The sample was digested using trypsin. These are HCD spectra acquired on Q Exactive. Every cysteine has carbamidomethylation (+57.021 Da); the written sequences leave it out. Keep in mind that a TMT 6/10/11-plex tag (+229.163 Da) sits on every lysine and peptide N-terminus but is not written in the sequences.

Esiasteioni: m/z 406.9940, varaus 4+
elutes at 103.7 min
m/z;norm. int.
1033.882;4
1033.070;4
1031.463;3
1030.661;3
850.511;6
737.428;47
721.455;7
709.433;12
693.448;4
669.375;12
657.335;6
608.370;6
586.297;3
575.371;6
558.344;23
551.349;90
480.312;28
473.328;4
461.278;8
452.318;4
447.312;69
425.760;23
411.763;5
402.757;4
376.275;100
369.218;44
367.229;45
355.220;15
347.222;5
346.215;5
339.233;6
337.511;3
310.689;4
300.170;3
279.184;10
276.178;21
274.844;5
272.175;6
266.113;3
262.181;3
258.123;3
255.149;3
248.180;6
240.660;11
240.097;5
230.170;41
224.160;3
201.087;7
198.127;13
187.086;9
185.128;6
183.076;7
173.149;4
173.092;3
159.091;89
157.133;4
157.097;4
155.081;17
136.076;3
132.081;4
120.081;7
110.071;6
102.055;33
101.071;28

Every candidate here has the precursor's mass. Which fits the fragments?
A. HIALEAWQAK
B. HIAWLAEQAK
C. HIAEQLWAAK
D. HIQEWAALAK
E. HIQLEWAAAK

B, peptide HIAWLAEQAK. Matching the b and y ions to the spectrum gives 9 for A, 14 for B, 9 for C, 9 for D and 10 for E.

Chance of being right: 99%
Ions assigned: y1 = 376.275 | y2 = 447.312 | y2++ = 224.160 | y3 = 575.371 | b1 = 367.229 | b2 = 480.312 | b2++ = 240.660 | b3 = 551.349 | b3++ = 276.178 | b4 = 737.428 | b4++ = 369.218 | b5 = 850.511 | b5++ = 425.760 | b6++ = 461.278 | y3-NH3 = 558.344 | a1 = 339.233 | a2 = 452.318 | a4 = 709.433 | int IA-CO = 157.133 | int AE-CO = 173.092 | int AE-H2O = 183.076 | int IA = 185.128 | int AE = 201.087 | int AW = 258.123 | int WL-CO = 272.175 | int WL = 300.170 | immonium Q = 101.071 | immonium E = 102.055 | immonium H = 110.071 | immonium W = 159.091 | cleaved tag = 230.170